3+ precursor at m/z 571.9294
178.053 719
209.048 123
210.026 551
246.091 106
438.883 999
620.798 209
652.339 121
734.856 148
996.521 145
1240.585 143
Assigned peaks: 620.798 is y(10)^2, 734.856 is y(12)^2, 996.521 is y(8), 1240.585 is y(10), 652.339 is y(5), 246.091 is b(2)
Leading candidate: MNEVDEESKQVSYR
P(correct): 90%
Lower-ranked matches: nothing close
Chemical formula: C70H112N20O28S
Share of listed intensity explained: 27%
Backbone bonds with an ion: 4 of 13
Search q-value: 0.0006
Observed mass: 1712.766 Da
Residues whose order the peaks leave open: M1-N2, E3-V4, D5-E6, E7-K9, Q10-R14

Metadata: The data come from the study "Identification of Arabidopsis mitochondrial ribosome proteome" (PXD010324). The sample originates from Arabidopsis thaliana. Recorded for this sample: material: purified mitochondria from flowers; dose: 100 mM KCl. Proteins were digested with trypsin. Measurements were performed with Q Exactive as the instrument.